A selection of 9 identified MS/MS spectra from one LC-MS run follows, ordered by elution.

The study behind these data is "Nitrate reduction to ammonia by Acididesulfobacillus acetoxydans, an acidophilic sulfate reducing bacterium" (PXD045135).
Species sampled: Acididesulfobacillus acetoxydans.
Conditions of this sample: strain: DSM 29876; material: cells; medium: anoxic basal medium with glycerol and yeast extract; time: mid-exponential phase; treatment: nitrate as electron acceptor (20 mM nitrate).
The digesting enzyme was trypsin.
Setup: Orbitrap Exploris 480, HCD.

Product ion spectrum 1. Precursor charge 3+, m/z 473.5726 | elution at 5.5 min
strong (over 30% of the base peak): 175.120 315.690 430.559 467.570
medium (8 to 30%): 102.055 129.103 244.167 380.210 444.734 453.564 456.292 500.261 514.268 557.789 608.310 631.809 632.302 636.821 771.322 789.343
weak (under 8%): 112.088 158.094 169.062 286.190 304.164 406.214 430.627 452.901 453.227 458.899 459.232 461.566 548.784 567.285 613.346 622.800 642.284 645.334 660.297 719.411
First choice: EGTSREELGRER 0.99
Error: +3.5 ppm | Bonds covered: 6 of 11 | Neutral mass: 1417.696 Da | Residues whose order the peaks leave open: G2-R5, L8-R10
Assignments: {"a(1)": 102.055, "imm. R-17": 112.088, "y(1)-17": 158.094, "b(2)-18": 169.062, "y(1)": 175.120, "y(2)": 304.164, "y(5)(2+)": 315.690, "y(6)(2+)": 380.210, "y(11)(3+)": 430.559, "y(7)(2+)": 444.734, "precursor-18(3+)": 467.570, "y(4)-17": 500.261, "y(8)-17(2+)": 514.268, "y(9)-17(2+)": 557.789, "y(10)-17(2+)": 608.310, "y(5)-17": 613.346, "b(11)(2+)": 622.800, "a(6)": 632.302, "y(11)-17(2+)": 636.821, "b(6)-18": 642.284, "y(11)(2+)": 645.334, "b(6)": 660.297, "b(7)-18": 771.322, "b(7)": 789.343}

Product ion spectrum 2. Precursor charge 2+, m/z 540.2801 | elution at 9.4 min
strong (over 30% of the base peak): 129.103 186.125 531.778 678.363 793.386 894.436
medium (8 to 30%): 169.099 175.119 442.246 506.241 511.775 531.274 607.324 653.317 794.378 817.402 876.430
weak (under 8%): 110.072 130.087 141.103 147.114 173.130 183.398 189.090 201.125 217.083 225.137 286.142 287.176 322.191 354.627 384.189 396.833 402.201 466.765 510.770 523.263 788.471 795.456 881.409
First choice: GKTDAGEVFR 0.99
Error: +4.6 ppm | Bonds covered: 7 of 9 | Neutral mass: 1078.546 Da | Residues whose order the peaks leave open: G6-V8
Assignments: {"b(2)-17": 169.099, "y(1)": 175.119, "b(2)": 186.125, "int. TD-28": 189.090, "int. TD": 217.083, "int. GEV": 286.142, "b(3)": 287.176, "y(2)": 322.191, "b(4)-18": 384.189, "b(4)": 402.201, "y(9)(2+)": 511.775, "precursor-18(2+)": 531.274, "precursor-17(2+)": 531.778, "y(5)": 607.324, "y(6)": 678.363, "y(7)": 793.386, "y(8)-18": 876.430, "y(8)": 894.436}

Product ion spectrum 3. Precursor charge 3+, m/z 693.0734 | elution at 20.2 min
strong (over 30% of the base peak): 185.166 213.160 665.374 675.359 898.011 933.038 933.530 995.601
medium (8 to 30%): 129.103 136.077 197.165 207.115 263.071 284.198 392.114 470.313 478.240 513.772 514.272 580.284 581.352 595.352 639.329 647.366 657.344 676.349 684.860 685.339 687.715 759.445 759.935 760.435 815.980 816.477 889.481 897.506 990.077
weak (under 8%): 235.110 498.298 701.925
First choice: VLAYLDTVEKAKSKEIAAK 0.90
Error: +7.4 ppm | Bonds covered: 5 of 18 | Neutral mass: 2076.198 Da | Residues whose order the peaks leave open: V1-L2, T7-K19
Assignments: {"y(1)-18": 129.103, "imm. Y": 136.077, "a(2)": 185.166, "b(2)": 213.160, "b(3)": 284.198, "b(6)": 675.359, "y(13)(2+)": 701.925, "y(14)(2+)": 759.445, "y(15)(2+)": 815.980, "y(15)(2+) 13C": 816.477, "y(16)(2+)": 897.506, "y(17)(2+)": 933.038}

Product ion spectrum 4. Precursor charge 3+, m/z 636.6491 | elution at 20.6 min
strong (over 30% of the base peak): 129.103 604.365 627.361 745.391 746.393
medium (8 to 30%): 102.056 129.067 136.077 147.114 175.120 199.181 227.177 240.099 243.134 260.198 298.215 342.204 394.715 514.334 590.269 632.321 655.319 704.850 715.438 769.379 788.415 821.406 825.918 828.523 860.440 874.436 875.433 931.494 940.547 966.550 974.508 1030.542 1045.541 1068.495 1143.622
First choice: EQLEVLQEGFEHNHAK 0.90
Error: +4.3 ppm | Bonds covered: 6 of 15 | Neutral mass: 1906.925 Da | Residues whose order the peaks leave open: E1-Q2, L6-Q7, E8-A15
Assignments: {"a(1)": 102.056, "y(1)-18": 129.103, "y(1)": 147.114, "b(2)-18": 240.099, "y(10)-17(2+)": 590.269, "y(11)(2+)": 655.319, "y(12)(2+)": 704.850, "y(13)(2+)": 769.379, "y(14)(2+)": 825.918, "y(9)": 1068.495}

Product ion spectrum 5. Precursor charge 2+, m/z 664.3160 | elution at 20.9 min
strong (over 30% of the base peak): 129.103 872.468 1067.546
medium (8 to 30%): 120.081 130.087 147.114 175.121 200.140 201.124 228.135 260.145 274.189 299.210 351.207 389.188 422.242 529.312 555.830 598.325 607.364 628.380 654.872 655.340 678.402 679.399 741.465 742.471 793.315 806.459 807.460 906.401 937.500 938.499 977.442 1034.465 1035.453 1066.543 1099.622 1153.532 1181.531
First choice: GRDDYGELAGFK 0.90
Error: -2.2 ppm | Bonds covered: 5 of 11 | Neutral mass: 1326.617 Da | Residues whose order the peaks leave open: G1-E7
Assignments: {"imm. F": 120.081, "y(1)-18": 129.103, "y(1)-17": 130.087, "y(1)": 147.114, "y(3)": 351.207, "y(4)": 422.242, "b(7)": 793.315, "b(8)": 906.401, "b(9)": 977.442, "b(10)": 1034.465, "a(11)": 1153.532, "b(11)": 1181.531}
Probable second peptide in the scan: MKEMQAYIGVR (2+), giving y(1) 175.121, b(2) 260.145, y(2) 274.189, b(3) 389.188, y(5) 607.364, y(6) 678.402, y(7) 806.459, y(8) 937.500, y(9) 1066.543

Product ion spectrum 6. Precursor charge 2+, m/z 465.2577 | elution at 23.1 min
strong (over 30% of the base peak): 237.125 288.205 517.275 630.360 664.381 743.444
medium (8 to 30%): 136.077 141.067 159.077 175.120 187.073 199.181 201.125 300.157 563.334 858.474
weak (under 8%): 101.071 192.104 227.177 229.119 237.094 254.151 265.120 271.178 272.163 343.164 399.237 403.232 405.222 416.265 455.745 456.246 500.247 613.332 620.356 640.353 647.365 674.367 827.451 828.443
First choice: ADILNDIR 0.99
Error: +3.3 ppm | Bonds covered: 7 of 7 | Neutral mass: 928.501 Da | Residues whose order the peaks leave open: none
Assignments: {"a(2)": 159.077, "y(1)": 175.120, "b(2)": 187.073, "int. IL-28": 199.181, "int. DI-28": 201.125, "int. IL": 227.177, "int. DI": 229.119, "y(2)-17": 271.178, "a(3)": 272.163, "y(2)": 288.205, "b(3)": 300.157, "int. LND": 343.164, "y(3)": 403.232, "int. DILN": 456.246, "y(4)-17": 500.247, "y(4)": 517.275, "y(5)-17": 613.332, "y(5)": 630.360, "y(6)": 743.444, "y(7)": 858.474}
Probable second peptide in the scan: TYTFQLR (2+), giving b(2) 265.120, y(3) 416.265, y(4) 563.334, y(5) 664.381, y(6) 827.451

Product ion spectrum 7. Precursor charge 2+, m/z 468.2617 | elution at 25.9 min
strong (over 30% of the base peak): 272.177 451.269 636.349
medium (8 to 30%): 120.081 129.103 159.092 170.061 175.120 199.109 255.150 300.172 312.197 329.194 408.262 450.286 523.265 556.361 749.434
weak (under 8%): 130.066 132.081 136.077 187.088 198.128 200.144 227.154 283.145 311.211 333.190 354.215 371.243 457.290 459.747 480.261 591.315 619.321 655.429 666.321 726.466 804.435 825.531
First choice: WILGYQR 0.99
Error: +6.8 ppm | Bonds covered: 4 of 6 | Neutral mass: 934.509 Da | Residues whose order the peaks leave open: G4-Q6
Assignments: {"imm. Y": 136.077, "imm. W": 159.092, "y(1)": 175.120, "a(2)": 272.177, "b(2)": 300.172, "precursor-17(2+)": 459.747, "y(4)": 523.265, "y(5)-17": 619.321, "y(5)": 636.349, "y(6)": 749.434}
Probable second peptide in the scan: KDLAYFGEFGTR (3+), giving y(3) 333.190, y(4) 480.261, b(5) 591.315, y(6) 666.321

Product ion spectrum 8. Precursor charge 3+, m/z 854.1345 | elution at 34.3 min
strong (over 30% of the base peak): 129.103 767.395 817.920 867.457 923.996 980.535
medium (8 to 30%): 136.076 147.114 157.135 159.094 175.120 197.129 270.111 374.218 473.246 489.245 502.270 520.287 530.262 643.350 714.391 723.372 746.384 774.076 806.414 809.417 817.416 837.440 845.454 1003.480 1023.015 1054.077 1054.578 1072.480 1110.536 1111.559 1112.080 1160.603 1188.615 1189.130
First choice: ALGPDFLLVTPGIRPPGSAPDDQAR 0.90
Error: +14.5 ppm | Bonds covered: 11 of 24 | Neutral mass: 2559.382 Da | Residues whose order the peaks leave open: A1-L2, G3-D5, P11-R14, P15-D21, Q23-A24
Assignments: {"a(2)": 157.135, "y(1)": 175.120, "int. GPD": 270.111, "y(3)": 374.218, "int. PDFL": 473.246, "y(4)": 489.245, "b(7)": 714.391, "y(15)(2+)": 767.395, "y(16)-17(2+)": 809.417, "y(16)(2+)": 817.920, "y(17)(2+)": 867.457, "y(18)(2+)": 923.996, "y(19)(2+)": 980.535, "y(20)(2+)": 1054.077, "y(20)(2+) 13C": 1054.578, "y(11)": 1110.536, "y(23)(2+)": 1188.615}

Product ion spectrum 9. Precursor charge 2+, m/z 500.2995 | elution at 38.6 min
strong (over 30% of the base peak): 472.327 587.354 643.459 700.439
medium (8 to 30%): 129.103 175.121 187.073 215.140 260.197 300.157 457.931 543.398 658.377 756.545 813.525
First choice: ADILDLLAR 0.99
Error: +8.4 ppm | Bonds covered: 5 of 8 | Neutral mass: 998.584 Da | Residues whose order the peaks leave open: A1-D2, L6-A8
Assignments: {"y(1)": 175.121, "b(2)": 187.073, "b(3)": 300.157, "y(4)": 472.327, "y(5)": 587.354, "y(6)": 700.439, "y(7)": 813.525}